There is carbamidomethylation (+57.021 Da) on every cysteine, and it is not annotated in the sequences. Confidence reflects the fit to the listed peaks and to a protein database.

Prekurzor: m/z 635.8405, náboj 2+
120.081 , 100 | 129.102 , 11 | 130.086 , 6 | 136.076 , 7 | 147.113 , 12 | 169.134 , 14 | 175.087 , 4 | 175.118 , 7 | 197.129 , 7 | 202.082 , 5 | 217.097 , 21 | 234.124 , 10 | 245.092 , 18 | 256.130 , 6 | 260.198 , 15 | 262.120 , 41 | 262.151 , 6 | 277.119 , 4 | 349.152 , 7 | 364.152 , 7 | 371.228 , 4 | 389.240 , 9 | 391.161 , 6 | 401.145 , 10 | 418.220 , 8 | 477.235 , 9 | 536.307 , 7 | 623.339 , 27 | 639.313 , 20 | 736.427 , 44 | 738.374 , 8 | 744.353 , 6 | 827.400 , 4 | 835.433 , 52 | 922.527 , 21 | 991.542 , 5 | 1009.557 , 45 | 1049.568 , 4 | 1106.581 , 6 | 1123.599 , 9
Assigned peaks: imm F = 120.081 | y(9) = 1009.557 | y(6) = 736.427 | b(2) = 262.120 | y(5) = 623.339 | y(8) = 922.527 | b(2)-NH3 = 245.092 | y(2) = 260.198 | y(1) = 147.113 | y(1)-H2O = 129.102 | a(2) = 234.124 | internal LSFE = 477.235 | y(10) = 1123.599 | y(3) = 389.240 | internal SFE = 364.152 | b(3) = 349.152 | y(4) = 536.307 | y(1)-NH3 = 130.086 | y(10)-NH3 = 1106.581 | internal NS = 202.082 | y(9)-H2O = 991.542 | internal FE = 277.119 | y(3)-H2O = 371.228
Candidates, best first:
1) FNSSVLSFEIK	99%
Modified residues: none
Formula: C59H91N13O18
Mass error: +4.7 ppm
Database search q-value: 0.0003
Source protein: TRAF-interacting protein with FHA domain-containing protein A (TIFA, Q96CG3)
Neutral mass: 1269.666 Da

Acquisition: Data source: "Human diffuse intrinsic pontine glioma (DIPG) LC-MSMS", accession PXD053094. Species: Homo sapiens. The sample: material: anti-Flag immunoprecipitate from whole-cell lysate; extract: Flag affinity pull-down, SDS-PAGE gel bands. Digest: trypsin. MS/MS on Q Exactive HF, fragmentation by HCD.